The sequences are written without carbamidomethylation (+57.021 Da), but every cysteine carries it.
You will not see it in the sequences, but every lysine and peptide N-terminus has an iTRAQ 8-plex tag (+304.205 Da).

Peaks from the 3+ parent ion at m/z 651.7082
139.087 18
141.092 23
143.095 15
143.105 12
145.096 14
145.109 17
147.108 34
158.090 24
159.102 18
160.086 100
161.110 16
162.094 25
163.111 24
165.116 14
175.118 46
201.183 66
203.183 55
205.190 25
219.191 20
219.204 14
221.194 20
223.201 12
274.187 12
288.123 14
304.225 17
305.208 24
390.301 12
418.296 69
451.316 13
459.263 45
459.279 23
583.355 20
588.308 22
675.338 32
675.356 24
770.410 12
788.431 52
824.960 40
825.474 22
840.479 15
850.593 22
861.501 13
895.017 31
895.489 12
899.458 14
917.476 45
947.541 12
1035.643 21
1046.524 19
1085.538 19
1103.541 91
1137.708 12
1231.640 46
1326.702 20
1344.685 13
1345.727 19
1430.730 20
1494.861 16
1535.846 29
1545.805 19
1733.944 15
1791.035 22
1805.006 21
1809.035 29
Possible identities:
1. IKGEELSEANVR - 99%
PTMs: only the fixed ones
Formula: C70[13C]14H145N23[15N]2O27
Monoisotopic mass: 1952.1152 Da
Intensity explained: 37%
Source protein: Dynactin subunit 1 (Dctn1, O08788)
Taxon: Mus musculus
Neutral mass: 1952.103 Da
Ions assigned: 158.09 y1-NH3, 175.12 y1, 274.19 y2, 390.30 a1, 418.30 b1, 459.26 y4, 583.36 b5^2, 588.31 y5, 675.34 y6, 770.41 y7-H2O, 788.43 y7, 840.48 b10^2, 850.59 b2, 899.46 y8-H2O, 917.48 y8, 1046.52 y9, 1085.54 y10-H2O, 1103.54 y10, 1494.86 b8, 1535.85 y11

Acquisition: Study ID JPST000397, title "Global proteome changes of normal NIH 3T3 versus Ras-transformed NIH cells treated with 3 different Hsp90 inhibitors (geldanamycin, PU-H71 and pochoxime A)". Sample source (organism): Mus musculus. Sample details: material: cultured fibroblast cells; time: 24 h treatment; medium: DMEM with 10% fetal bovine serum; mixed in run: normal NIH-3T3 and Ras-transformed NIH-3T3 cells treated with vehicle (DMSO), geldanamycin, PU-H71 or pochoxime A. Proteolysis: trypsin. The instrument used was TripleTOF 5600.